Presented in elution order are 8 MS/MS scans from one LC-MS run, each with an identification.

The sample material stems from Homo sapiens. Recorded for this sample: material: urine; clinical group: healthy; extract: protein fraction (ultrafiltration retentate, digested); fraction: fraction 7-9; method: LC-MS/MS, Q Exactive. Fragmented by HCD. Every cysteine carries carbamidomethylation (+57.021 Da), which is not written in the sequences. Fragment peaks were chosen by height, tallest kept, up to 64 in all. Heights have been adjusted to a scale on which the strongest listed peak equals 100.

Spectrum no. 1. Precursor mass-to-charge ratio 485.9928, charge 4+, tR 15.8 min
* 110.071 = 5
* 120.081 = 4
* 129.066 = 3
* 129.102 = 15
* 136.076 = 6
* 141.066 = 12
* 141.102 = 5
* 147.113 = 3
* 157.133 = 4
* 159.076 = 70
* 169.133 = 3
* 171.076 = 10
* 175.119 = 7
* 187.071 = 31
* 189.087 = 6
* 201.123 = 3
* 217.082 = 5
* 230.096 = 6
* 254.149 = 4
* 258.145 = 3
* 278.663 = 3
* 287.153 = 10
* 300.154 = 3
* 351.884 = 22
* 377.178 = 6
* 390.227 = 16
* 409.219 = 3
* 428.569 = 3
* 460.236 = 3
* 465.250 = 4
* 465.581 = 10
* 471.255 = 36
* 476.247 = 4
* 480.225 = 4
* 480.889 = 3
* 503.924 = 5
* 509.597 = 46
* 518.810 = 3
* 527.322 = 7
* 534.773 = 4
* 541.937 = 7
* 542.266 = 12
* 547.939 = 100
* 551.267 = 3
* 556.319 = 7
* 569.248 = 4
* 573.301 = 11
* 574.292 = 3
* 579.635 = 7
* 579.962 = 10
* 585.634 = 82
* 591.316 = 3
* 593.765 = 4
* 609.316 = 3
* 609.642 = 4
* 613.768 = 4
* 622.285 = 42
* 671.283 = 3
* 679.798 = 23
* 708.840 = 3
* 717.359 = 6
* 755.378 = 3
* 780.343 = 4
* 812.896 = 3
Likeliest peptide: DALDDQDDGRRKPGIGGR
Posterior probability: 99%
Error: -2.0 ppm; Backbone bonds with an ion: 10 of 17; Protein's organism: Homo sapiens
Marked peaks:
y15+++	547.939
y16+++	585.634
a2	159.076
y14+++	509.597
y13+++	471.255
b2	187.071
y10+++	351.884
y11+++	390.227
y1	175.119
y10++	527.322
y6	556.319
y17+++	609.316
y12+++	428.569
y10-NH3++	518.810
y15-NH3++	812.896
y6++	278.663
y14-NH3++	755.378
b3	300.154

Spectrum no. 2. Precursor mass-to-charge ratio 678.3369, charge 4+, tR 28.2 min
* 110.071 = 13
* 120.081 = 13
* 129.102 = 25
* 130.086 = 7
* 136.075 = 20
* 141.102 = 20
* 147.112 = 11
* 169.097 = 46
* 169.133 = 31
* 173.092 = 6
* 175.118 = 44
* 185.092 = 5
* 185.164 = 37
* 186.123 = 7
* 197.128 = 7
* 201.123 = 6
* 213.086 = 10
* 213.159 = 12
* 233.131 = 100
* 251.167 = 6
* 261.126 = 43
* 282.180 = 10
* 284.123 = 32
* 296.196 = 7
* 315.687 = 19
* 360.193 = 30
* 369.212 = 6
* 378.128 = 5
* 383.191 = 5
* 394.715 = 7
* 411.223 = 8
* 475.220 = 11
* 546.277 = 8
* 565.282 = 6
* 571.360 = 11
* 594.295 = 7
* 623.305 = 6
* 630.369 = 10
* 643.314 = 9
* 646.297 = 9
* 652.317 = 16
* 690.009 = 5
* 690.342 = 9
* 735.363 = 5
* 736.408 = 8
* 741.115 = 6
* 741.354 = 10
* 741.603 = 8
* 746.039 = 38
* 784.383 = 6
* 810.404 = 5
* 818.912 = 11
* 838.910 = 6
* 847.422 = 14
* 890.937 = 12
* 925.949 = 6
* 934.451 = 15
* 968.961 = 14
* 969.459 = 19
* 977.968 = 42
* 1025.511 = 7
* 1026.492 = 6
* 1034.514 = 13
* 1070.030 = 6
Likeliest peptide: M[+15.9949]IVDPAISSSGPAGSYRPYDEGLRR
Posterior probability: 99%
Error: +0.2 ppm; Backbone bonds with an ion: 13 of 24; Protein's organism: Homo sapiens
Marked peaks:
a2	233.131
PA internal	169.097
y1	175.118
b2	261.126
y18++	977.968
y21+++	746.039
IV-CO internal	185.164
DPA internal	284.123
b3	360.193
immonium Y	136.075
PA-CO internal	141.102
y5++	315.687
y18-NH3++	969.459
y18+++	652.317
y17++	934.451
y15++	847.422
y18-H2O++	968.961
y19++	1034.514
y16++	890.937
IV internal	213.159
y14++	818.912
b4	475.220
DP internal	213.086
PAI internal	282.180
y5	630.369
b6	643.314
y19+++ M+1	690.342
y14+++	546.277
b4-CH4SO	411.223
b3-CH4SO	296.196
y19-H2O++	1025.511
b2-CH4SO	197.128
y16+++	594.295
PAIS internal	369.212
IS internal	201.123
y15-NH3++	838.910
y17-NH3++	925.949
y15+++	565.282
y17+++	623.305
y22+++	784.383
y20++	1070.030
y4++	251.167
y19+++	690.009
DP-CO internal	185.092
VDPA internal	383.191
y14-NH3++	810.404

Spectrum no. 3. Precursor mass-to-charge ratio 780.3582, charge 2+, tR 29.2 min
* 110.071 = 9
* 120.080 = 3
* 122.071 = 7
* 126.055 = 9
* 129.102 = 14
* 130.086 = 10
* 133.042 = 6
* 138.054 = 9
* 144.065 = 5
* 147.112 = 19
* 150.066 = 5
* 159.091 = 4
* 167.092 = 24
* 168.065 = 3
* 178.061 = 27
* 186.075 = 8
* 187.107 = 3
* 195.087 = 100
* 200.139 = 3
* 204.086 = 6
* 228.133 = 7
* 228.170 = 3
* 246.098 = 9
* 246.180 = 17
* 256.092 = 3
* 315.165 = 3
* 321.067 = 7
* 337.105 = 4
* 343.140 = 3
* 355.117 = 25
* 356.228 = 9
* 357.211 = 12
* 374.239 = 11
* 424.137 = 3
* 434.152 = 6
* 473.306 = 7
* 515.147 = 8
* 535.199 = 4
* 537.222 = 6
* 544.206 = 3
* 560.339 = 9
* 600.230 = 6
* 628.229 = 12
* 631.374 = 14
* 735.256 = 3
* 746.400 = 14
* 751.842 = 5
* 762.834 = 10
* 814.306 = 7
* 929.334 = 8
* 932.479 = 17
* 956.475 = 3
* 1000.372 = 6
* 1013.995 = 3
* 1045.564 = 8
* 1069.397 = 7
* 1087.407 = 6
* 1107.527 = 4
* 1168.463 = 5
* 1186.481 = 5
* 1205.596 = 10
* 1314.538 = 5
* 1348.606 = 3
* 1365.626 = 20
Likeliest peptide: GHCCLWDASVQVK
Posterior probability: 99%
Error: -0.1 ppm; Backbone bonds with an ion: 12 of 12; Protein's organism: Homo sapiens
Marked peaks:
b2	195.087
b3	355.117
a2	167.092
y11	1365.626
y1	147.112
y2	246.180
y8	932.479
y1-H2O	129.102
y6	631.374
y7	746.400
b5	628.229
y3-NH3	357.211
y3	374.239
y1-NH3	130.086
y10	1205.596
immonium H	110.071
y3-H2O	356.228
y5	560.339
b4	515.147
y9	1045.564
b7	929.334
y4	473.306
VQ internal	228.133
b6	814.306
CC internal	321.067
b9-H2O	1069.397
CCL internal	434.152
immonium C(cam)	133.042
b9	1087.407
b8	1000.372
b11	1314.538
y12++	751.842
b10-H2O	1168.463
b10	1186.481
immonium W	159.091
b3-H2O	337.105
b9-H2O++	535.199
SV internal	187.107
SVQ internal	315.165
VQ-CO internal	200.139
y11-NH3	1348.606
y2-H2O	228.170
b9++	544.206

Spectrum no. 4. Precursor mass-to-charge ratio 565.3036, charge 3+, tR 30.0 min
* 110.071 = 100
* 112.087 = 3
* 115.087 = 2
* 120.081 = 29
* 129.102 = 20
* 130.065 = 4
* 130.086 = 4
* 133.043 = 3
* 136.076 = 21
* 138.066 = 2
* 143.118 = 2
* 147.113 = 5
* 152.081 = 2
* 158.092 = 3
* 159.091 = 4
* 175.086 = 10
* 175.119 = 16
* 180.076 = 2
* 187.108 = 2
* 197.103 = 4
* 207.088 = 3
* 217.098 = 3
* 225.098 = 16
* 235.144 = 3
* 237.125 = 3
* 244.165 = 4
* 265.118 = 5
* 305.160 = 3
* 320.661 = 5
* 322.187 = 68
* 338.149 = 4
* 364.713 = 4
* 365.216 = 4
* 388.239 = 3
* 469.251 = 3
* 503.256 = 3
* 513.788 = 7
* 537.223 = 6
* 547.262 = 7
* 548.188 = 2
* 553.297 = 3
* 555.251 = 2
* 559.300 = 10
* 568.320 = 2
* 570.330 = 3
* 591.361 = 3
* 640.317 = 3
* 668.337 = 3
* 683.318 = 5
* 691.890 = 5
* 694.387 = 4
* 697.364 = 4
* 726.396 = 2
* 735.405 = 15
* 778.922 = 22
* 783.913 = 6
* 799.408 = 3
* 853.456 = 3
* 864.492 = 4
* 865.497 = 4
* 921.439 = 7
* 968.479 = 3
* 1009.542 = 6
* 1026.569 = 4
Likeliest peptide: HSSGSVLPLGELEGRR
Posterior probability: 90%
Error: -1.0 ppm; Backbone bonds with an ion: 7 of 15; Protein's organism: Homo sapiens
Marked peaks:
immonium H	110.071
y15++	778.922
y1	175.119
b2	225.098
y14++	735.405
p-H2O+++	559.300
y9++	513.788
y9-NH3	1009.542
y13++	691.890
y9	1026.569
a2	197.103
y3	388.239
y1-NH3	158.092
y10++	570.330
b7	668.337
b2-H2O	207.088
immonium R-NH3	112.087
y7-NH3	799.408
b6	555.251
y14-H2O++	726.396
SV internal	187.108

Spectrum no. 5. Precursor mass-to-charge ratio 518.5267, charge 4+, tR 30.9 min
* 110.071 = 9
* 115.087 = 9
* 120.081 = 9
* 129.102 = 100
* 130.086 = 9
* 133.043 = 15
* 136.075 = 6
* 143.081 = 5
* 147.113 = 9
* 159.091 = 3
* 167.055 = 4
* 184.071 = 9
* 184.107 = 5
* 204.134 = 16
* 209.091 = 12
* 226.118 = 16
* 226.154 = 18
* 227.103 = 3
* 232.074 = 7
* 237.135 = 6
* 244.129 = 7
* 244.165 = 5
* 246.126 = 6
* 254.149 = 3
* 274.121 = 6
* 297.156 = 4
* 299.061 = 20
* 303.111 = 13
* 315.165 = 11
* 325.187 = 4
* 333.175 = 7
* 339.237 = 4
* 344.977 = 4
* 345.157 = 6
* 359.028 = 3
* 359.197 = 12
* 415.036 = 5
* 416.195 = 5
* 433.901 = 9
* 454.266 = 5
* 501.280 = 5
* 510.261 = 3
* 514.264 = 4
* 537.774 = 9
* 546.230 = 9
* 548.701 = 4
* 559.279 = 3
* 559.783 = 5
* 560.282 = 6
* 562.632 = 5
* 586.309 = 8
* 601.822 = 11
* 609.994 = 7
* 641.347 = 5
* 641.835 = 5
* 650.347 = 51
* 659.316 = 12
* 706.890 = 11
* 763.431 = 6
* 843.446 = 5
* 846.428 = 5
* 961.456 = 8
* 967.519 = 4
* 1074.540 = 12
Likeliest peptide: DKAACLLPKLDELRDEGK
Posterior probability: 99%
Error: -0.1 ppm; Backbone bonds with an ion: 14 of 17; Protein's organism: Homo sapiens
Marked peaks:
y1-H2O	129.102
y11++	650.347
PK internal	226.154
y2	204.134
b2-H2O	226.118
immonium C(cam)	133.043
AAC internal	303.111
y9	1074.540
b6	659.316
y6++	359.197
b3	315.165
y10++	601.822
y12++	706.890
y1	147.113
y11+++	433.901
y1-NH3	130.086
b5	546.230
AA-CO internal	115.087
y9++	537.774
y8	961.456
y15+++	586.309
b2	244.129
y3	333.175
y16+++	609.994
AC internal	232.074
y13++	763.431
CL internal	274.121
CL-CO internal	246.126
ACL internal	345.157
y7	846.428
y11-H2O++	641.347
AACL internal	416.195
y14+++	562.632
AA internal	143.081
PKLD internal	454.266
y14++	843.446
y11-NH3++	641.835
b3-H2O	297.156
LPK internal	339.237
p-NH3++++	514.264
b2-NH3	227.103

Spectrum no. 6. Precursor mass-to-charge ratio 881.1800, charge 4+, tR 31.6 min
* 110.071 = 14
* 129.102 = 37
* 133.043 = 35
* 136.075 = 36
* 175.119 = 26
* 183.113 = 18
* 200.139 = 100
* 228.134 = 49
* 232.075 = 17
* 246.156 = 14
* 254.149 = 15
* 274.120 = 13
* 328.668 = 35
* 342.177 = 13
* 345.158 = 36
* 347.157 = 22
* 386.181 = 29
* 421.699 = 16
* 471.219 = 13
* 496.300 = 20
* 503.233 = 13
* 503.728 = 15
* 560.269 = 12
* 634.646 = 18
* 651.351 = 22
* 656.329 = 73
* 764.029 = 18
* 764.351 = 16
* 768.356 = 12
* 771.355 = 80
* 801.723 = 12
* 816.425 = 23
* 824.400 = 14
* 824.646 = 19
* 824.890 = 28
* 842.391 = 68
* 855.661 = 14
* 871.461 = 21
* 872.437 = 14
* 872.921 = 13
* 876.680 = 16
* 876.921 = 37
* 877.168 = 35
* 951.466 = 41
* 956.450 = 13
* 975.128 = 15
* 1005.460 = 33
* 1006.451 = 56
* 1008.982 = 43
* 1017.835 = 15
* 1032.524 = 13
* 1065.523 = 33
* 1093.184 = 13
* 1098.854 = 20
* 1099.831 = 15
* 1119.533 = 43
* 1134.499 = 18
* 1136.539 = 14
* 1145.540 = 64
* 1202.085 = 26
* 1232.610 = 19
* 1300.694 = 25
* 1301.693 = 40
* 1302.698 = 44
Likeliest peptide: NLNEKDYELLCLDGTRKPVEEYAN[+0.9840]CHLAR
Posterior probability: 90%
Error: +5.5 ppm; Backbone bonds with an ion: 20 of 28; Protein's organism: Homo sapiens
Marked peaks:
a2	200.139
y6	771.355
y5	656.329
y7	842.391
y19++	1145.540
b8	1006.451
b2	228.134
y17++	1008.982
b9	1119.533
y16++	951.466
p-NH3++++	876.921
immonium Y	136.075
y5++	328.668
immonium C(cam)	133.043
p-NH3++++ M+1	877.168
y18++	1065.523
y8	1005.460
y6++	386.181
y20++	1202.085
y1	175.119
y4	496.300
y27+++	1098.854
b10	1232.610
y19+++	764.029
y16+++	634.646
y9	1134.499
p-H2O++++	876.680
y7++	421.699
y25+++	1017.835
y24+++	975.128
b8++	503.728
y14++	872.437
y2	246.156
y28+++	1136.539
immonium H	110.071
b3	342.177
y8++	503.233
LC internal	274.120
b4	471.219
y20+++	801.723
b9++	560.269

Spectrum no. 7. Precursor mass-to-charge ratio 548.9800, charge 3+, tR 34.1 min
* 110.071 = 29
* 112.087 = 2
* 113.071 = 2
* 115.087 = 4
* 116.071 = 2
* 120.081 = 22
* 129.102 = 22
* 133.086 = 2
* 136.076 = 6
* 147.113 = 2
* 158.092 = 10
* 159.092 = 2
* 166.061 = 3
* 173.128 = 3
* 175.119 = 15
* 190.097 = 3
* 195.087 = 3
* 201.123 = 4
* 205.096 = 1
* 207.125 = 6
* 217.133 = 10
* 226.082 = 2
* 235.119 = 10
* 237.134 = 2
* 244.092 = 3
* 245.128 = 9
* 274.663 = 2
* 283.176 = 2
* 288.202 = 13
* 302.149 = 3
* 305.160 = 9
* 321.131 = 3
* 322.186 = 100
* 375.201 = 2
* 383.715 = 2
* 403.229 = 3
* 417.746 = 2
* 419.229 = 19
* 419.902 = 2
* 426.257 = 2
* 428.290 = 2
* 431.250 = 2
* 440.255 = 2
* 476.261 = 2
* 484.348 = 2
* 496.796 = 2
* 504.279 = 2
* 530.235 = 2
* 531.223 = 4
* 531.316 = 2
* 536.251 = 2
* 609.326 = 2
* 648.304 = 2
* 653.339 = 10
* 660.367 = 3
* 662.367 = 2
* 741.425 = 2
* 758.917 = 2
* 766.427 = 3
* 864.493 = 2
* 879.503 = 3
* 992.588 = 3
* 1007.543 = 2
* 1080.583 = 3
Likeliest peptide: KTVVHGGSLIPHPFGV
Posterior probability: 90%
Error: +2.1 ppm; Backbone bonds with an ion: 7 of 15; Protein's organism: Homo sapiens
Marked peaks:
immonium H	110.071
immonium F	120.081
y4	419.229
y6	653.339
b9	879.503
b10	992.588
b8	766.427
y11	1080.583
PFG internal	302.149
y12++	609.326
b9++	440.255
b5-NH3++	274.663
b5++	283.176
b4	428.290
b10++	496.796
b8++	383.715
b9-H2O++	431.250
b8-NH3++	375.201
b7-NH3	662.367
y15++	758.917

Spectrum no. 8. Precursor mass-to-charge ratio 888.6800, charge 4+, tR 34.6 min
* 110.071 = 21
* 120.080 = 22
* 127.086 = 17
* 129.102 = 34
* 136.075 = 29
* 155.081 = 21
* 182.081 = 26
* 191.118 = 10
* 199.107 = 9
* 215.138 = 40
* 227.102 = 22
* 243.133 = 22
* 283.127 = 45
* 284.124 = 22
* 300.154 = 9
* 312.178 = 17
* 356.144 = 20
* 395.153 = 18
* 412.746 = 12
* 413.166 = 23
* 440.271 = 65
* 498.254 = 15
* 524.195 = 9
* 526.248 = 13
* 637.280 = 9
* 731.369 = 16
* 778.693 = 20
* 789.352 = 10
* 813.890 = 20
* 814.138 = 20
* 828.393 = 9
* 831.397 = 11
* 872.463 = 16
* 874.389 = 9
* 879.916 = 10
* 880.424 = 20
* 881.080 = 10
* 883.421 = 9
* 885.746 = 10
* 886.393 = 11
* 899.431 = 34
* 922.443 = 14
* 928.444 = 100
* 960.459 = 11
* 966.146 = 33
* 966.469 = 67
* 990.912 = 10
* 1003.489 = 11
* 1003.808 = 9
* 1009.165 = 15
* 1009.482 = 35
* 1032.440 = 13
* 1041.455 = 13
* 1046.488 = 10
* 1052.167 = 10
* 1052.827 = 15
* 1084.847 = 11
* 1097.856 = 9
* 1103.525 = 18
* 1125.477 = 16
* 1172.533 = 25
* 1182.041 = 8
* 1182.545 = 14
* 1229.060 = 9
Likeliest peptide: LEGPEEISGFEGDTVSLQCTYREELRDHRK via the M+1 peak
Posterior probability: 90%
Backbone bonds with an ion: 11 of 29; Protein's organism: Homo sapiens
Marked peaks:
y23+++	928.444
y3	440.271
a2	215.138
y22+++	899.431
y1-H2O	129.102
y24+++	966.146
immonium Y	136.075
EGPE internal	413.166
immonium F	120.080
b2	243.133
EGP internal	284.124
immonium H	110.071
PEE internal	356.144
y21+++	880.424
y28+++	1103.525
y25+++	1009.165
a5	498.254
b5	526.248
y6++	412.746
y20+++	831.397
y26+++	1052.167
b6-H2O	637.280
b3	300.154